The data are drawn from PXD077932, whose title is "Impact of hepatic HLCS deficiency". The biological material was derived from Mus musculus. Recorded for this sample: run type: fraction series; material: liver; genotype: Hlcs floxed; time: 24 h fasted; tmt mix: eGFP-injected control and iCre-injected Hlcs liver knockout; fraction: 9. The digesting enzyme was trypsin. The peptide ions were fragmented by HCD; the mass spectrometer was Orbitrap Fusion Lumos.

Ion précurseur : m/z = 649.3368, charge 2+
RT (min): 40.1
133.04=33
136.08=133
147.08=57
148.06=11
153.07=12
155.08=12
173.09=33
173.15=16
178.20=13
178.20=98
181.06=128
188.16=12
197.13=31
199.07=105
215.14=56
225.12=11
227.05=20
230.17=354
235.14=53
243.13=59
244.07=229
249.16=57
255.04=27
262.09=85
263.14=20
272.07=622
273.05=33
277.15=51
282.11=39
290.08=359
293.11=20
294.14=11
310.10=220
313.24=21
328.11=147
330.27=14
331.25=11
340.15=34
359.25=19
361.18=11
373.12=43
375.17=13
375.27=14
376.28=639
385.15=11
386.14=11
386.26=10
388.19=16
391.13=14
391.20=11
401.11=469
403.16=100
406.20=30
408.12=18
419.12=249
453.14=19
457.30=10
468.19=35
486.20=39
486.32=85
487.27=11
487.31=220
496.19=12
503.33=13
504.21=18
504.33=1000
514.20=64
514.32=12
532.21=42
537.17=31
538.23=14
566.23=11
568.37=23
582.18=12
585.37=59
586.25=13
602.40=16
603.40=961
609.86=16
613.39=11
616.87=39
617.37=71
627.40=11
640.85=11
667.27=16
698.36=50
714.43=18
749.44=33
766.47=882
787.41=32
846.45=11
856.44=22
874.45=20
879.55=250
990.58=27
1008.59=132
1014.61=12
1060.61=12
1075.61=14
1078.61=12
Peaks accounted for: 376.28 y1 | 504.33 y2 | 603.40 y3 | 766.47 y4 | 879.55 y5 | 1008.59 y6 | 290.08 b2 | 419.12 b3 | 532.21 b4 | 359.25 y1-17 | 486.32 y2-18 | 487.31 y2-17 | 749.44 y4-17 | 990.58 y6-18 | 272.07 b2-18 | 401.11 b3-18 | 514.20 b4-18 | 262.09 a2 | 391.13 a3 | 504.21 a4 | 215.14 EL-28 internal | 225.12 EL-18 internal | 235.14 YV-28 internal | 243.13 EL internal | 249.16 LY-28 internal | 263.14 YV internal | 277.15 LY internal | 385.15 C[Carbamidomethyl]EL-18 internal | 388.19 ELY-18 internal | 391.20 YVQ internal | 403.16 C[Carbamidomethyl]EL internal | 406.20 ELY internal | 566.23 C[Carbamidomethyl]ELY internal | 133.04 imm(C(cam)) | 136.08 imm(Y) | 230.17 intact tag
Call: EC[Carbamidomethyl]ELYVQK[TMT6plex] [99%]
Modified residues: carbamidomethylation on C2 and a TMT 6/10/11-plex tag on K8; Formula: C54[13C]4H93N12[15N]O18S; Calculated monoisotopic mass: 1296.6587 Da; Mass error: +0.3 ppm; Cleavages seen: 6 of 7; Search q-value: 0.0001